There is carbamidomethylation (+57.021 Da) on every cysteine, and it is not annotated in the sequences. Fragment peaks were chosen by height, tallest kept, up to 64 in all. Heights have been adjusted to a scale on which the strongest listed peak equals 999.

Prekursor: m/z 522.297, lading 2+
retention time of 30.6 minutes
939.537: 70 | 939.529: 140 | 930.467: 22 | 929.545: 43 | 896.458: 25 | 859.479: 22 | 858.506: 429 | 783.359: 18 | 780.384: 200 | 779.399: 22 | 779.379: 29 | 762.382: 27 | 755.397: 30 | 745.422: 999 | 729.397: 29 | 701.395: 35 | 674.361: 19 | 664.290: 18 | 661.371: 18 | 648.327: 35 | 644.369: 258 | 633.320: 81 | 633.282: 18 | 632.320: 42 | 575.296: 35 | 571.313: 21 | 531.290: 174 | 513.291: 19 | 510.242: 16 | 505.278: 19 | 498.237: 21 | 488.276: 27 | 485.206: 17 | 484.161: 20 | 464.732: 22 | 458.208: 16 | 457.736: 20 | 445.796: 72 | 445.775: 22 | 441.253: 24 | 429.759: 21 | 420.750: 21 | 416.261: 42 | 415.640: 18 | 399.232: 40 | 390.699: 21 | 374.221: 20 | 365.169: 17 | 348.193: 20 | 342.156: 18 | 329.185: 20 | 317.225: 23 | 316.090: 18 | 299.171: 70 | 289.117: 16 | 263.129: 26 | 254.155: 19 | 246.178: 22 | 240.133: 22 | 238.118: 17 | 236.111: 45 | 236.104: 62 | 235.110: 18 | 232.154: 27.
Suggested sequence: NAITLDQLR
Chance of being right: 0.99
Competing matches: nothing close
PTMs: none
Calculated mass: 1042.5771 Da
Bond coverage: 6 of 8
Protein: Hypothetical nodulation protein N (BruAb2_0265, Q579I4)
Protein positions: 3-11
Taxon: Brucella abortus
Peak identities: 299.17 (b3), 399.23 (y3-NH3), 416.26 (y3), 420.75 (y7-H2O++), 429.76 (y7++), 513.29 (precursor-H2O++), 531.29 (y4), 644.37 (y5), 745.42 (y6), 858.51 (y7), 929.55 (y8)

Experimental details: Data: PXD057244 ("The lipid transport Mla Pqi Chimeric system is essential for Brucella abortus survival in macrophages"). Organism of origin: Brucella abortus. Conditions of this sample: material: cell lysate; extract: Strep-tag affinity pull-down of MpcA (MagStrep XT beads). Digestion protease: trypsin. Data were collected on timsTOF Pro.